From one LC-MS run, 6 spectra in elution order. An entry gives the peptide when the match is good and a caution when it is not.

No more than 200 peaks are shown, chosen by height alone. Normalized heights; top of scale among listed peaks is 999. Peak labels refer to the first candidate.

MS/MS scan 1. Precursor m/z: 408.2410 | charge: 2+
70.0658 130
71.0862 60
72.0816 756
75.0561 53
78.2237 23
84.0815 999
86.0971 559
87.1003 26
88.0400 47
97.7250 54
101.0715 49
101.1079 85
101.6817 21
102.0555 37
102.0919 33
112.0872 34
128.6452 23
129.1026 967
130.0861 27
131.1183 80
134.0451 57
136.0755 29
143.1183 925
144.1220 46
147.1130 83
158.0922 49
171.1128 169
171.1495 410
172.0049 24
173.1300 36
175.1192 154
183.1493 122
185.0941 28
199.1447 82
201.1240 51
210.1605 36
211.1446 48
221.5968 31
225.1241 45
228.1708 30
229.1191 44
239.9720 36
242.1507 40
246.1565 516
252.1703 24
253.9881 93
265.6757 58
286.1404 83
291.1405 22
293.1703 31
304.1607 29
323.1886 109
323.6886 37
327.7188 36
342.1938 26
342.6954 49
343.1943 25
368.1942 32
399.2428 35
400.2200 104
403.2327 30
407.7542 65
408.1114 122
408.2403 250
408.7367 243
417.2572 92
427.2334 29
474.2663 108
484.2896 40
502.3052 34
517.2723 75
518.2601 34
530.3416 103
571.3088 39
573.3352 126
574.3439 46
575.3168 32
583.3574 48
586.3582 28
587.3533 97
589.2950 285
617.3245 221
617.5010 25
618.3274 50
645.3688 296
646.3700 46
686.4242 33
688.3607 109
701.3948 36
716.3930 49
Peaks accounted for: -
Top candidate: unidentified

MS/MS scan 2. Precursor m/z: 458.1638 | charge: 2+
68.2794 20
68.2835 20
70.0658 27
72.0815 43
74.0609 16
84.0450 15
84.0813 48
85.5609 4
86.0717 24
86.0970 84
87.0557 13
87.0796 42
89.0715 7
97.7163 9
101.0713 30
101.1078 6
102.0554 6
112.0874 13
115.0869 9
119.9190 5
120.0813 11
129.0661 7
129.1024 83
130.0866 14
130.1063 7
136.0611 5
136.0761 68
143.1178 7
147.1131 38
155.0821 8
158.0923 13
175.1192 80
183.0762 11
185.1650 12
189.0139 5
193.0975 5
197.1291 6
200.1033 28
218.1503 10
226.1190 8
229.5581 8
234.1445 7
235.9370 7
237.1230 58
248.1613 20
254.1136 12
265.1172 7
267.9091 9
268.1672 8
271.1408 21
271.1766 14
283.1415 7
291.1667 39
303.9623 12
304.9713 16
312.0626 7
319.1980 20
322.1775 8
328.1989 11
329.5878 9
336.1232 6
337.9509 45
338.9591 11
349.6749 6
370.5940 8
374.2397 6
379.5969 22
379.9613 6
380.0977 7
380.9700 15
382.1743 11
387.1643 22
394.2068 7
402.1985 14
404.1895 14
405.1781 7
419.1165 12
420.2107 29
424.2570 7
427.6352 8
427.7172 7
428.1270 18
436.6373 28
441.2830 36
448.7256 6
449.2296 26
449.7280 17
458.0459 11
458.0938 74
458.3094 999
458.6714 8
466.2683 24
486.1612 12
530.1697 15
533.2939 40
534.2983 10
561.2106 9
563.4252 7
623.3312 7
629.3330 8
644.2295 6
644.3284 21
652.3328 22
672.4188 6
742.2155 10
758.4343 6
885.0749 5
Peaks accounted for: -
Top candidate: no peptide assigned

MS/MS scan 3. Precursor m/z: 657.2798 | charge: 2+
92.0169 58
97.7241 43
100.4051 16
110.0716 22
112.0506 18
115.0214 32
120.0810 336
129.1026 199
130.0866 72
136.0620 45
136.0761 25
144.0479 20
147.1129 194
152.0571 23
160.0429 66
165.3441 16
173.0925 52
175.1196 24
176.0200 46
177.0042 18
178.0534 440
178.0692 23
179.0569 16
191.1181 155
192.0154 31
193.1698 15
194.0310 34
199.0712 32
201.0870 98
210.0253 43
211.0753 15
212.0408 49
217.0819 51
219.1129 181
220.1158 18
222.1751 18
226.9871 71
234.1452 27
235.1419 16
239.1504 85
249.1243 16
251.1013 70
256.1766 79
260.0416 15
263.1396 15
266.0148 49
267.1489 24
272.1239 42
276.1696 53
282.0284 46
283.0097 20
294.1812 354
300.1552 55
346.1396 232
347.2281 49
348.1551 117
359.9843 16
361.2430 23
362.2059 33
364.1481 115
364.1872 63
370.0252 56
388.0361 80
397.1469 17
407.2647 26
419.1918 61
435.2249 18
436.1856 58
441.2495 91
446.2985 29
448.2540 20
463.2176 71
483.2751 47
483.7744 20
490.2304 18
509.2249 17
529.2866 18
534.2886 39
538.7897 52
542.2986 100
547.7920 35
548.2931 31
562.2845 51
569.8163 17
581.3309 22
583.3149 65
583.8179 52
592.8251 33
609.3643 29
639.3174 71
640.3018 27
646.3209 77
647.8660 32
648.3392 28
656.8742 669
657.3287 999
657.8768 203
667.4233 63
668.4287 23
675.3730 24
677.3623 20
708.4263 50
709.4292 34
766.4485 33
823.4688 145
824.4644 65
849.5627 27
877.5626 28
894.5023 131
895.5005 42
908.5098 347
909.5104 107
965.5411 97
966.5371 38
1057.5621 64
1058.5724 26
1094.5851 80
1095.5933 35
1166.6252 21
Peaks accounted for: -
Top candidate: none found
Seems to contain ions of: FAEAAGGKGYTIK, charge 2, m/z 656.85; its peaks: 147.1129 (y1), 219.1129 (b2), 348.1551 (b3), 361.2430 (y3), 419.1918 (b4), 490.2304 (b5), 581.3309 (y5), 709.4292 (y6), 766.4485 (y7), 823.4688 (y8), 894.5023 (y9), 965.5411 (y10), 1094.5851 (y11)

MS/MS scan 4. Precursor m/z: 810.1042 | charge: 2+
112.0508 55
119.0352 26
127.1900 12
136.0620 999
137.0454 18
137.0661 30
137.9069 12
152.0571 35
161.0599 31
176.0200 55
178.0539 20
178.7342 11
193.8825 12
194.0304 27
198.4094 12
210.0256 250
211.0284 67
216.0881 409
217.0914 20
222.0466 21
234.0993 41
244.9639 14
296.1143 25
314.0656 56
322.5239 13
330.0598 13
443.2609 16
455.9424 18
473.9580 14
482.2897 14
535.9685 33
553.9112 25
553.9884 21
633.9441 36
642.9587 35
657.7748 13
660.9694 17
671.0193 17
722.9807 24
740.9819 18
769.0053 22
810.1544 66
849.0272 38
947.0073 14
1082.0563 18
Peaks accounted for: -
Top candidate: unassigned

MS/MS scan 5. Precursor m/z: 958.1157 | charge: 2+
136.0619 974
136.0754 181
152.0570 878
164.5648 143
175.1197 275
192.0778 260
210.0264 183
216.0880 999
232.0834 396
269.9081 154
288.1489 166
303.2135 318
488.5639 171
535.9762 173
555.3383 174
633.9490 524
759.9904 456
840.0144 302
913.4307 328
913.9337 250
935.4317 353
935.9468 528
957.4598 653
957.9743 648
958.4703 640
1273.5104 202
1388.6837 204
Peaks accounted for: -
Top candidate: unassigned

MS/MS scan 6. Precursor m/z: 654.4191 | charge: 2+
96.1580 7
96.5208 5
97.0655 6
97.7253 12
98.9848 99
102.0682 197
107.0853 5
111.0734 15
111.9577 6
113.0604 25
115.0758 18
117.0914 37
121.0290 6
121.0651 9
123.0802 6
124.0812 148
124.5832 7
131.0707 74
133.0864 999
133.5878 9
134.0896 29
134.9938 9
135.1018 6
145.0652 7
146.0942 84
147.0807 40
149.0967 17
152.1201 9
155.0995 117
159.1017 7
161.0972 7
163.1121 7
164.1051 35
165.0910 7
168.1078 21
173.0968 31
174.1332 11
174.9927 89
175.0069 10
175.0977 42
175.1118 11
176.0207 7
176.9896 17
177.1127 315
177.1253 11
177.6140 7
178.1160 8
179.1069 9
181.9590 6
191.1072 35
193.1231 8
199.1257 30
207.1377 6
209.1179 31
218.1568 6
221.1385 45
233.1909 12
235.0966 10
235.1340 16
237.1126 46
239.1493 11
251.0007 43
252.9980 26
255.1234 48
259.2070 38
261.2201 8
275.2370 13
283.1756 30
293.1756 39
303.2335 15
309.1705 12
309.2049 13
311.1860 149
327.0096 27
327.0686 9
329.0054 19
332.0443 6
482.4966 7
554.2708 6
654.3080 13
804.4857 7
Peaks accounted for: -
Top candidate: unidentified

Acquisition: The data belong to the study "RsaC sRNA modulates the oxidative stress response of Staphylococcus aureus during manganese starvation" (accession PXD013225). Sample from Staphylococcus aureus. The study examines how the atypical small RNA RsaC of Staphylococcus aureus controls the oxidative stress response, manganese import and nutritional immunity. Label-free proteomics compared cytoplasmic proteins of tested strains grown for 6 h in BHI or in manganese-depleted (chelex-treated) BHI with or without added MnCl2. Cytoplasmic protein extracts from cells grown 6 h, trypsin digestion, label-free spectral count nanoLC-MS/MS (TripleTOF 5600 or Q Exactive), in triplicate. The sample: material: cytoplasmic proteins; method: label-free nanoLC-MS/MS. The digestion used trypsin.